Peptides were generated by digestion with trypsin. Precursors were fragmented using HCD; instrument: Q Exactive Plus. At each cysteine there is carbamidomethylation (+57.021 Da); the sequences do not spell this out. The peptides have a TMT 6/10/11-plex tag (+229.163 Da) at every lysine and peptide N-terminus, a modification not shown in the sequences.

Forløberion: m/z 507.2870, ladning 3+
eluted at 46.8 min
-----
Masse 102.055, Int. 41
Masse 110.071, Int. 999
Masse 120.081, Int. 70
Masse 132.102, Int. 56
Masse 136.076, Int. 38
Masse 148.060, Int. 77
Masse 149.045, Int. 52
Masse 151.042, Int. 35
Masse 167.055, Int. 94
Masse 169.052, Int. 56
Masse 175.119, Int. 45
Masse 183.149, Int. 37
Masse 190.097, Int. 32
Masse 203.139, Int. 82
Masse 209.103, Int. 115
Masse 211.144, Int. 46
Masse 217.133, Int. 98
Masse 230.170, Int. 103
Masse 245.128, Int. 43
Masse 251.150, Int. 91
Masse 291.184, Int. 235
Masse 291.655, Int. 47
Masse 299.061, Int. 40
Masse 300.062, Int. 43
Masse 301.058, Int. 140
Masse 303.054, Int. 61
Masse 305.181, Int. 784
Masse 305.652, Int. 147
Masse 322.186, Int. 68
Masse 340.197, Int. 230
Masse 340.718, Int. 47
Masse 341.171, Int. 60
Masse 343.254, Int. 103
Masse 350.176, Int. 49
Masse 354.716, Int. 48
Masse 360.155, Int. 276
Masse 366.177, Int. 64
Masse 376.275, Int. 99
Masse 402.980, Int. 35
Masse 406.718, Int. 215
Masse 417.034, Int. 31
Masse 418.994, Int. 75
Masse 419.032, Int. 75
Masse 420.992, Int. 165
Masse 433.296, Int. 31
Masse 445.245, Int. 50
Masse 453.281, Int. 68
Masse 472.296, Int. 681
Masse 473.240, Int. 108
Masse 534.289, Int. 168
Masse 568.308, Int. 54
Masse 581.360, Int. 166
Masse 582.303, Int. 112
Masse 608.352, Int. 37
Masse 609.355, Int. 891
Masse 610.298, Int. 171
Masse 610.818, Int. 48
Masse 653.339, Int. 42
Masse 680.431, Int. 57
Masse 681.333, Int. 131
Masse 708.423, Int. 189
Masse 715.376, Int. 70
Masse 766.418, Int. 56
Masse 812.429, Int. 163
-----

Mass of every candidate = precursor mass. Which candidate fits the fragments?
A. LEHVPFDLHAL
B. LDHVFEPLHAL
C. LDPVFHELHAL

LEHVPFDLHAL, candidate A. Matched b and y ions: 15 for A, 6 for B and 6 for C.

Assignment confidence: 99%
Identified fragments:
110.07  imm. H
609.36  b3
305.18  b3^2
472.30  b2
360.16  int(PFD)
340.20  y3
406.72  y7^2
708.42  b4
610.30  int(PFDLH)
534.29  b7^2
581.36  a3
812.43  y7
681.33  int(PFDLHA)
209.10  int(HA)
473.24  int(PFDL)
230.17  intact tag
343.25  b1
217.13  int(PF-CO)
251.15  int(LH)
203.14  y2
715.38  y6
120.08  imm. F
322.19  y3-H2O
453.28  y4
366.18  int(EHV)
680.43  a4
132.10  y1
568.31  y5
354.72  b4^2
245.13  int(PF)
102.06  imm. E